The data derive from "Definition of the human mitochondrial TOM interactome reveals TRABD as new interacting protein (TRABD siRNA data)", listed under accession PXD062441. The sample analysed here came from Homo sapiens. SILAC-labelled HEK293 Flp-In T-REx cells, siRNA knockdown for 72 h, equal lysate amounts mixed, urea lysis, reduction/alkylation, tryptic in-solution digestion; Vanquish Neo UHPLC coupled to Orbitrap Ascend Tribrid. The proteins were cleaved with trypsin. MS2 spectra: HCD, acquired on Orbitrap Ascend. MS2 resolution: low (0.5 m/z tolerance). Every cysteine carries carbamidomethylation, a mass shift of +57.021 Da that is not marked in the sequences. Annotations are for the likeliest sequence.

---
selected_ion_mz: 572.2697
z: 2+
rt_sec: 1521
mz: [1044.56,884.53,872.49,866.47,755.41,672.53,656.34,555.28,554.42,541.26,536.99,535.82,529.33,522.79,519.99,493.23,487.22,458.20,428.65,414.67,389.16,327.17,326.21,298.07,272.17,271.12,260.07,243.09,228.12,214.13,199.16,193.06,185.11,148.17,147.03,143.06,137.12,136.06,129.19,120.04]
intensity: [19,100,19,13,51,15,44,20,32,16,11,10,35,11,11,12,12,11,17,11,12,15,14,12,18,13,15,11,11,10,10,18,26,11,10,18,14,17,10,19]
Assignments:
* 185.11 = y(1)
* 298.07 = y(2)
* 541.26 = y(4)
* 271.12 = y(4) 2+
* 656.34 = y(5)
* 755.41 = y(6)
* 884.53 = y(7)
* 1044.56 = y(8)
* 522.79 = y(8) 2+
* 260.07 = b(2)
* 389.16 = b(3)
* 866.47 = y(7)-H2O
* 243.09 = b(2)-NH3
Interpretation: VCEVDNELR[Label:13C(6)15N(4)], secure
Elemental formula: C39[13C]6H76N10[15N]4O18S
Error: -1.5 ppm
Matched intensity: 46%
Backbone bonds with an ion: 7 of 8
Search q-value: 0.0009
Organism: Homo sapiens
Observed mass: 1142.525 Da